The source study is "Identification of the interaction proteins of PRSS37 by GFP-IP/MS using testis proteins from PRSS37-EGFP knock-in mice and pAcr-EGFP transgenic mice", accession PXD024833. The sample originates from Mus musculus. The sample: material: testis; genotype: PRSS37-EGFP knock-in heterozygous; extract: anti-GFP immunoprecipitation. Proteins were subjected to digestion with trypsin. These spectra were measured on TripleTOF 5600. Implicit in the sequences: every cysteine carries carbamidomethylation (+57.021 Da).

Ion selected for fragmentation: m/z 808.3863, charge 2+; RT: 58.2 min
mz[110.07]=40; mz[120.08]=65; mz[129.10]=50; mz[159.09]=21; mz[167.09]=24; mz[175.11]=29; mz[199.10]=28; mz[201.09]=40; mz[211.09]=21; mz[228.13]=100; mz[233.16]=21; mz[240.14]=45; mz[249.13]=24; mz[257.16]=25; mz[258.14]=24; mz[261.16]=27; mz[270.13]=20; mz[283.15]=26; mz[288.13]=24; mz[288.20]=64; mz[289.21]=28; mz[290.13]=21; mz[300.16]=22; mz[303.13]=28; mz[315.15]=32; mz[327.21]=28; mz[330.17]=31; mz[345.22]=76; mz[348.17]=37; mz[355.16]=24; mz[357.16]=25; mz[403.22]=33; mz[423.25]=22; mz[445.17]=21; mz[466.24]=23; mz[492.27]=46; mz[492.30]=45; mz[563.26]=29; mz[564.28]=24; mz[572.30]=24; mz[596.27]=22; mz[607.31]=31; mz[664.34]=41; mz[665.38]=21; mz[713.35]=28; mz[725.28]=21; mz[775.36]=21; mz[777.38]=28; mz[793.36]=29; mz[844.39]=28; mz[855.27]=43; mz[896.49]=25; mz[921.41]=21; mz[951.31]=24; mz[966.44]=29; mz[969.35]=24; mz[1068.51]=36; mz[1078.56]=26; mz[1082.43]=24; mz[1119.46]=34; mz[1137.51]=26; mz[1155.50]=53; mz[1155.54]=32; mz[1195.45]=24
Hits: {"AEFLSFQEGDFPTK": "near certain, 99%"}
Modified residues: none; Chemical formula: C75H106N16O24; Calculated monoisotopic mass: 1614.7566 Da; Mass error: +0.9 ppm; Bond coverage: 8 of 13; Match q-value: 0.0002; Protein match: Acrosin-binding protein (Acrbp, Q3V140); Residues: 459-472; Species: Mus musculus; Measured neutral mass: 1614.758 Da; Order not fixed by the main ion series: A1-E2, F3-L4, D10-F11, P12-K14
Peak assignments: {"120.08": "Imm-F", "129.10": "y1-H2O", "201.09": "b2", "327.21": "y3-H2O", "345.22": "y3", "607.31": "y5", "664.34": "y6", "775.36": "y7-H2O", "793.36": "y7", "921.41": "y8", "1068.51": "y9", "1137.51": "y10-H2O", "1155.54": "y10"}